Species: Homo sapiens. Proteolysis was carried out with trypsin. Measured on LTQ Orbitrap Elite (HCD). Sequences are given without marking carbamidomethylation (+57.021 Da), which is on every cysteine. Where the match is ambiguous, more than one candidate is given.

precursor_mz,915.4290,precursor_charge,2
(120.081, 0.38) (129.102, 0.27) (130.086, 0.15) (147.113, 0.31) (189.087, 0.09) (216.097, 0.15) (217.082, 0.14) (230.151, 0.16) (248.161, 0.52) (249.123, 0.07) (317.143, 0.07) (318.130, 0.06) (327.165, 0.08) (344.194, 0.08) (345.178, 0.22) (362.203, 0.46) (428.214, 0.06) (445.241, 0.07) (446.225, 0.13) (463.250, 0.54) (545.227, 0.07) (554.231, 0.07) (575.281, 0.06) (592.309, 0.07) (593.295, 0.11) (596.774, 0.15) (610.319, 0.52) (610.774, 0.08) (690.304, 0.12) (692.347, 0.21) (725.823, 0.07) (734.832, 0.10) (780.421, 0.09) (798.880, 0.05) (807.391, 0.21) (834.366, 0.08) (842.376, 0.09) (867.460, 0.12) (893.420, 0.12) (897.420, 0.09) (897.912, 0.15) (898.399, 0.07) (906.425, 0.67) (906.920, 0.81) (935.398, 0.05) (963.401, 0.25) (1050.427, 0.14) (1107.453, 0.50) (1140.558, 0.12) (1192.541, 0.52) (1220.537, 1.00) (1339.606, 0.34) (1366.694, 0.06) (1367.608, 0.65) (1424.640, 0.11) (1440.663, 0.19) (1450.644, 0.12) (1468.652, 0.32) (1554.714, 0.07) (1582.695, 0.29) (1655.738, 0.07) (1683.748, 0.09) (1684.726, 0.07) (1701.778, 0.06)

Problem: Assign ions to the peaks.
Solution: 147.11 is y1+ +K | 248.16 is y2+ +T | 362.20 is y3+ +N | 463.25 is y4+ +T | 610.32 is y5+ +F | 780.42 is y7+ +GI | 867.46 is y8+ +S | 1140.56 is y11+ +GSE | 692.35 is y13++ +SR | 807.39 is y15++ +TE | 217.08 is b2+ +SE | 318.13 is b3+ +T | 690.30 is b6+ +ESR | 834.37 is b8+ +GS | 963.40 is b9+ +E | 1050.43 is b10+ +S | 1107.45 is b11+ +G | 554.23 is b11++ | 1220.54 is b12+ +I | 610.77 is b12++ | 1367.61 is b13+ +F | 1468.65 is b14+ +T | 734.83 is b14++ | 1582.70 is b15+ +N | 1683.75 is b16+ +T | 842.38 is b16++ | 129.10 is y1-H2O+ | 130.09 is y1-NH3+ | 230.15 is y2-H2O+ | 344.19 is y3-H2O+ | 345.18 is y3-NH3+ | 445.24 is y4-H2O+ | 446.23 is y4-NH3+ | 592.31 is y5-H2O+ | 593.30 is y5-NH3+ | 798.88 is y15-NH3++ | 545.23 is b11-H2O++ | 1450.64 is b14-H2O+ | 725.82 is b14-H2O++ | 189.09 is a2+ | 1192.54 is a12+ | 1339.61 is a13+ | 1440.66 is a14+ | 906.43 is prec-H2O++ | 906.92 is prec-NH3++ | 216.10 is int(TN) | 249.12 is int(FT) | 317.14 is int(TNT) | 120.08 is immonium F

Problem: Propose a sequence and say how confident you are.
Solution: SETESRGSESGIFTNTK, probability 0.99

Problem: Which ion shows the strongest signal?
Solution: The signal at m/z 1220.537 corresponds to b12+, namely the first 12 residues (SETESRGSESGI), charge 1+.

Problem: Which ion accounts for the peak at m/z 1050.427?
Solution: That's b10+ at m/z 1050.427, in other words the first 10 residues (SETESRGSES), charge 1+.

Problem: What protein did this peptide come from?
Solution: Fibrinogen alpha chain (FGA, P02671), residues 542 to 558.